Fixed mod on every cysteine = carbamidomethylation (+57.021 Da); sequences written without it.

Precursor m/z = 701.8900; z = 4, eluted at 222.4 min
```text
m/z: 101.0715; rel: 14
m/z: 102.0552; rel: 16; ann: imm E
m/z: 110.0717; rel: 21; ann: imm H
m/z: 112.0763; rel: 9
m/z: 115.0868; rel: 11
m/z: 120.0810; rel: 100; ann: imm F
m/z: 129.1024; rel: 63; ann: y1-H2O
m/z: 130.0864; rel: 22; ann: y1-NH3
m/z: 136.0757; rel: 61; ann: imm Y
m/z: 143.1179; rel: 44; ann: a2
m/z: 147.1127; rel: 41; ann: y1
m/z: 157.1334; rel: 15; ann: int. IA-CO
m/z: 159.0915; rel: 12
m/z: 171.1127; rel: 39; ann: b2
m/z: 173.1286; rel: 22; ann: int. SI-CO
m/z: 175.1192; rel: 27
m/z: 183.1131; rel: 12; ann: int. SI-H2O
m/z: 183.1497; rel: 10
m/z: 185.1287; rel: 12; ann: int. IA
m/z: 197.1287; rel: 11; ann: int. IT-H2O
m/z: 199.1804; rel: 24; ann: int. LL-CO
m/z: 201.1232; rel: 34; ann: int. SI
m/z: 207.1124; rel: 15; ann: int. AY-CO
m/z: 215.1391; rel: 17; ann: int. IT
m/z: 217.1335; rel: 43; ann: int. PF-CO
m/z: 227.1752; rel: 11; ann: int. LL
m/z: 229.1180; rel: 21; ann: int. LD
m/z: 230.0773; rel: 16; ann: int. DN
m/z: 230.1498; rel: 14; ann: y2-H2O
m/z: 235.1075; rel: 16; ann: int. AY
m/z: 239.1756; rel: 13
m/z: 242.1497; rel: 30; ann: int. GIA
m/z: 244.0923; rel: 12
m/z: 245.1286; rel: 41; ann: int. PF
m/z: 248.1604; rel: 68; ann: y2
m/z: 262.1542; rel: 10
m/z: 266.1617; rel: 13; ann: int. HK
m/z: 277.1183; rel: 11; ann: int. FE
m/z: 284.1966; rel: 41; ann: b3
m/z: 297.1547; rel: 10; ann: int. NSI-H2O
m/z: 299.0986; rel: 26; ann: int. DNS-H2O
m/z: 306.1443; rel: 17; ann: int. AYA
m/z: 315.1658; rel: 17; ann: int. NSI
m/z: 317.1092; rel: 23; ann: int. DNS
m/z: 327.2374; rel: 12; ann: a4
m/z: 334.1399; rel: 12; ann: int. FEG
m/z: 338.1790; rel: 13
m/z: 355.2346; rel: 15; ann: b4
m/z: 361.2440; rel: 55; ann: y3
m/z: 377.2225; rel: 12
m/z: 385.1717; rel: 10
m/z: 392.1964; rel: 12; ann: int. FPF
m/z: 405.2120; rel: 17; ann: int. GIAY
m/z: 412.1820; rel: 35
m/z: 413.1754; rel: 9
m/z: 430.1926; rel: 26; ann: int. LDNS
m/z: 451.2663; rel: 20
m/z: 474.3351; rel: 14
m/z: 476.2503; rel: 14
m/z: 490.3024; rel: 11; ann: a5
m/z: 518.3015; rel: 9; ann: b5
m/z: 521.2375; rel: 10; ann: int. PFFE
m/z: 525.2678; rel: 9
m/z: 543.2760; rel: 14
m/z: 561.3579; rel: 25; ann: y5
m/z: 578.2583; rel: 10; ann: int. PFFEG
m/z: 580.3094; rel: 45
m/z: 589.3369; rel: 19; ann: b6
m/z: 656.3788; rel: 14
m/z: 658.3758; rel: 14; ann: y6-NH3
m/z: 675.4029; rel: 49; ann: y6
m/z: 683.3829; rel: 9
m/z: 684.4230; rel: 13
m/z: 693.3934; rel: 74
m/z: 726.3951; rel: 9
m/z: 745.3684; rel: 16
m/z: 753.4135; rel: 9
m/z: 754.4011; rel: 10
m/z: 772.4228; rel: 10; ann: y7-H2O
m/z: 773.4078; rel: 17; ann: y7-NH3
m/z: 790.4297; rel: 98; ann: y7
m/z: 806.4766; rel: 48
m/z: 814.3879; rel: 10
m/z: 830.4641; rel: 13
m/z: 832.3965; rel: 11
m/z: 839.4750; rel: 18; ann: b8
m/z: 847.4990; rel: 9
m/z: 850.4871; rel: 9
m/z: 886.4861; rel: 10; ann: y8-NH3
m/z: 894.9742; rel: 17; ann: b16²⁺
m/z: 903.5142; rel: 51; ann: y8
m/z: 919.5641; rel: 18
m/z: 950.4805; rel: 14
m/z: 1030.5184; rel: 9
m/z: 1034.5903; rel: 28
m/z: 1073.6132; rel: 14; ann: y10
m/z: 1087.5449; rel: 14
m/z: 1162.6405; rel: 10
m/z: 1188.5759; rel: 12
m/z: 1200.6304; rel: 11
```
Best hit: LGIAYAIHKPFPFFEGLLDNSIITK
Confidence in the match: 99%
Lower-ranked matches: none in contention
Modified residues: none
Error: -0.1 ppm
Cleavages seen: 15 of 24
Taxon: Homo sapiens
Residues whose order the peaks leave open: L1-G2, I7-H8, K9-E15, S21-I22

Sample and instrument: The sample was taken from Homo sapiens. The sample: material: peripheral blood mononuclear cells; treatment: inflammatory stimulation; extract: nuclear proteins; method: Q Exactive LC-MS/MS. Proteins were digested with trypsin. Fragmentation type: HCD.